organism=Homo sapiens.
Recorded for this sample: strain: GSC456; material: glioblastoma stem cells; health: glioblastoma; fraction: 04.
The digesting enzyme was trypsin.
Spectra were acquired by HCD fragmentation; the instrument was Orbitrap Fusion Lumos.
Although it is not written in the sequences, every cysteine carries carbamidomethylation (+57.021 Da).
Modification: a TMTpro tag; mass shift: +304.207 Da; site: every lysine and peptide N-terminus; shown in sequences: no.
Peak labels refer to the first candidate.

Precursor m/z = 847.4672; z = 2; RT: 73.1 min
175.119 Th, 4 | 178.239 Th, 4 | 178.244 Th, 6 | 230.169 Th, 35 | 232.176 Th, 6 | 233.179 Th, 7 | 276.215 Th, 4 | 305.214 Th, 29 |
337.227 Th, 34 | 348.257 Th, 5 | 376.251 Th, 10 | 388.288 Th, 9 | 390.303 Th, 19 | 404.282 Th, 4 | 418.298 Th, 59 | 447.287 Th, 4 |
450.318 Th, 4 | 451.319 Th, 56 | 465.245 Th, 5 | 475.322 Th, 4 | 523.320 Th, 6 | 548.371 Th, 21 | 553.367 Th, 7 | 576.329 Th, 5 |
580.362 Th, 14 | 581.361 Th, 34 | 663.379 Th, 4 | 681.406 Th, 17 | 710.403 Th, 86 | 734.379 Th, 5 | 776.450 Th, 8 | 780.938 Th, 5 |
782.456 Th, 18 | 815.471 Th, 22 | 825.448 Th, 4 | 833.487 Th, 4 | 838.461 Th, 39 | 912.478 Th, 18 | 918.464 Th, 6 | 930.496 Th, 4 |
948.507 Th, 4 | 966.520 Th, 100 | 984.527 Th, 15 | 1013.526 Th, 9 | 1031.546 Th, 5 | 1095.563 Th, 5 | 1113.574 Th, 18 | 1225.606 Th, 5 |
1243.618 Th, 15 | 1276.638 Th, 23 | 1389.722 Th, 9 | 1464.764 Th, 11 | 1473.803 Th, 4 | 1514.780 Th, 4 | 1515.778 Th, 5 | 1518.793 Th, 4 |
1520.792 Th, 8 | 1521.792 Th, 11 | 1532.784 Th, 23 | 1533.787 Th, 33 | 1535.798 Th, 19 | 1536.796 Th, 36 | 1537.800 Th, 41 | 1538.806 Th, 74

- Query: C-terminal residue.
  Lysine, symbol K.

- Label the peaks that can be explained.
    451.319 y1 +K
  580.362 y2 +E
  681.406 y3 +T
  782.456 y4 +T
  984.527 y5 +W[+15.9949]
  1113.574 y6 +E
  1276.638 y7 +Y
  418.298 b1 +L
  581.361 b2 +Y
  710.403 b3 +E
  912.478 b4 +W[+15.9949]
  1013.526 b5 +T
  1243.618 b7 +TE
  966.520 y5-H2O
  1095.563 y6-H2O
  1225.606 b7-H2O
  390.303 a1
  553.367 a2
  838.461 prec-H2O²⁺
  305.214 tag ion

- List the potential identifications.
  LYEW[+15.9949]TTEK
P(correct): 0.90
Competing matches: none close

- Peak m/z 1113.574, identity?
  m/z 1113.574: y6, the last 6 residues (EWTTEK), charge 1+.